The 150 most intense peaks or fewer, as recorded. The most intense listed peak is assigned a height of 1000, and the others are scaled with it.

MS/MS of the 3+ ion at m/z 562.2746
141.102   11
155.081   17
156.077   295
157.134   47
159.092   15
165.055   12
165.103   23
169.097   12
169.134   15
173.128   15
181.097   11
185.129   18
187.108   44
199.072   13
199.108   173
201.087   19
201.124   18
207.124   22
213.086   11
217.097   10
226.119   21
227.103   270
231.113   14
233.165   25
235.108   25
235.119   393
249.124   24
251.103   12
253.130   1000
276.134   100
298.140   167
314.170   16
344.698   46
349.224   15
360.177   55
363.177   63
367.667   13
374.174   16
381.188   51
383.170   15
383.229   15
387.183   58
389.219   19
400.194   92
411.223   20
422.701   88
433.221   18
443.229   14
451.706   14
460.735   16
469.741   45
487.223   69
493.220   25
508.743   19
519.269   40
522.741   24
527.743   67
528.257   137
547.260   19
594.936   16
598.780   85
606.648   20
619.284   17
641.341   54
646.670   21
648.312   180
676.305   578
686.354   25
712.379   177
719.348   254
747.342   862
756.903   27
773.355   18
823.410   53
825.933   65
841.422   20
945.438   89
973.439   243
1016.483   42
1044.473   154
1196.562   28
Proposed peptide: GGERFEAPEALFQPH, probability 0.99
PTMs: none
Chemical formula: C76H109N21O23
Monoisotopic mass: 1683.8005 Da
Precursor mass error: +0.9 ppm
Bond coverage: 11 of 14
Source protein: Actin-related protein 2 (Actr2, P61161)
Protein positions: 255-269
Precursor neutral mass: 1683.802 Da
Assigned peaks: 156.08 (y1+ +H), 253.13 (y2+ +P), 381.19 (y3+ +Q), 528.26 (y4+ +F), 641.34 (y5+ +L), 712.38 (y6+ +A), 841.42 (y7+ +E), 469.74 (y8++ +P), 400.19 (b4+), 547.26 (b5+ +F), 676.31 (b6+ +E), 747.34 (b7+ +A), 374.17 (b7++), 422.70 (b8++ +P), 973.44 (b9+ +E), 487.22 (b9++), 1044.47 (b10+ +A), 522.74 (b10++), 235.12 (y2-H2O+), 363.18 (y3-H2O+), 823.41 (y7-H2O+), 460.74 (y8-H2O++), 383.17 (b4-NH3+), 519.27 (a5+), 648.31 (a6+), 719.35 (a7+), 945.44 (a9+), 1016.48 (a10+), 141.10 (internal AP-CO), 157.13 (internal AL-CO), 169.10 (internal AP), 185.13 (internal AL), 199.11 (internal PE-CO), 201.09 (internal EA), 226.12 (internal QP), 227.10 (internal PE), 276.13 (internal FQ), 298.14 (internal EAP), 314.17 (internal EAL), 389.22 (internal LFQ), 411.22 (internal PEAL), 433.22 (internal ERF), 686.35 (internal PEALFQ)

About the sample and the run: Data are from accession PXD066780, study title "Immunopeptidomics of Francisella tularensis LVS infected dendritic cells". Which protease was used? None; the peptides were measured undigested. Mass spectrometer used: Q Exactive.